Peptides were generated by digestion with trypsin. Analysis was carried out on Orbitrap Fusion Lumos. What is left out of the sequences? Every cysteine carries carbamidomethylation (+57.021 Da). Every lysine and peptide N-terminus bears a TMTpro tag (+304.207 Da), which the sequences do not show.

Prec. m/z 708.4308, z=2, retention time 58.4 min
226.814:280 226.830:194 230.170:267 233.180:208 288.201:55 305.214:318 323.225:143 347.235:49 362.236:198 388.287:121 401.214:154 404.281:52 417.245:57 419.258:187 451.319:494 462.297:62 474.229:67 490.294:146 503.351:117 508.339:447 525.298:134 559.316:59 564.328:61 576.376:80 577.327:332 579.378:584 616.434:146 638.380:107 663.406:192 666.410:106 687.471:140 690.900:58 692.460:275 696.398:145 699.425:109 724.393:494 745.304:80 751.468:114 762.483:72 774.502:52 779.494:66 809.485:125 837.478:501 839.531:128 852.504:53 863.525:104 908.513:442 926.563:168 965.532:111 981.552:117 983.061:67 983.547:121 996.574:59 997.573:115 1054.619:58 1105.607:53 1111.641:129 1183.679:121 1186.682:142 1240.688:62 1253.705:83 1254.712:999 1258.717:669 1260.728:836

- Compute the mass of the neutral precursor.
  Result 1414.847 Da; calc: (m/z − 1.00728) × 2.

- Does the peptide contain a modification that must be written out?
  No, nothing to report.

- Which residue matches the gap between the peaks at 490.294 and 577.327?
  gap=87.033; residue=serine (S); residue mass=87.032

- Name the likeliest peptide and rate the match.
  GGASFIAGK (very high)

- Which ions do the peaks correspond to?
  y1 451.32
y2 508.34
y3 579.38
y4 692.46
y5 839.53
y6 926.56
y8 1054.62
b1 362.24
b2 419.26
b3 490.29
b4 577.33
b5 724.39
b6 837.48
b7 908.51
b8 965.53
b4-H2O 559.32
a3 462.30
a5 696.40
a6 809.49
prec-H2O^2 699.43
intact tag 305.21